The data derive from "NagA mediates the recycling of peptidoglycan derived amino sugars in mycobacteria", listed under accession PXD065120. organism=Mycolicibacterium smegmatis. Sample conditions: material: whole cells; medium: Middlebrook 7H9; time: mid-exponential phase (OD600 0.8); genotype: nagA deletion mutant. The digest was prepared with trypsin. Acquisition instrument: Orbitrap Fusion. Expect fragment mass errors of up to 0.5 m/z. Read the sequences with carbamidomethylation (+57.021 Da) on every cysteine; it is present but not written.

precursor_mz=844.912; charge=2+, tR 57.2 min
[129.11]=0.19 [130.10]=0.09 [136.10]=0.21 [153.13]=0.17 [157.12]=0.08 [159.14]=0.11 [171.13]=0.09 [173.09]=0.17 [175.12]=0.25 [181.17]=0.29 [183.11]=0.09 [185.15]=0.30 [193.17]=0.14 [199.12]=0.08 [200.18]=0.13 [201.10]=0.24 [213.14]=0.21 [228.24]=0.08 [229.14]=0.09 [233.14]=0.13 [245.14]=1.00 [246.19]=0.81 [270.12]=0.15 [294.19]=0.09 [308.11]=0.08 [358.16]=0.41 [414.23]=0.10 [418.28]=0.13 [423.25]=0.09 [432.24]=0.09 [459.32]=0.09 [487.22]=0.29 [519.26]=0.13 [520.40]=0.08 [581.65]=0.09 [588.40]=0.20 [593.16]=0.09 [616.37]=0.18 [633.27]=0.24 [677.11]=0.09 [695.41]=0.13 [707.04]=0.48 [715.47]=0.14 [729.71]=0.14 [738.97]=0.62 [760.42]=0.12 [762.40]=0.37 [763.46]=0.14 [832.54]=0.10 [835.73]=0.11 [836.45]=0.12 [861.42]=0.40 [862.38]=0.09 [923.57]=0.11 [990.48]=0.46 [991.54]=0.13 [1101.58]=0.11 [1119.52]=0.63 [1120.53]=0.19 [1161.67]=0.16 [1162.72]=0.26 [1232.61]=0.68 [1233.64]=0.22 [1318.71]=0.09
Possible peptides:
* VLPM(ox)IEEVENTGDAR: confident, 99%
Elemental formula: C70H117N19O27S | Theoretical neutral mass: 1687.8087 Da | Explained intensity: 46% | Backbone bonds with an ion: 11 of 14 | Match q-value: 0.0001 | Protein match: citrate synthase (unknown stereospecificity) (MSMEG_5676, A0R421) | Position in protein: 218-232 | Neutral mass: 1687.809 Da
Peak labels:
y1 175.12
y2 246.19
y4 418.28
y5 519.26
y6 633.27
y7 762.40
y8 861.42
y9 990.48
y10 1119.52
y11 1232.61
y13²⁺ 738.97
b2 213.14
y1-H2O 157.12
y2-H2O 228.24
y2-NH3 229.14
a2 185.15
y7 isotope 763.46
y8 isotope 862.38
y9 isotope 991.54
y10 isotope 1120.53
y11 isotope 1233.64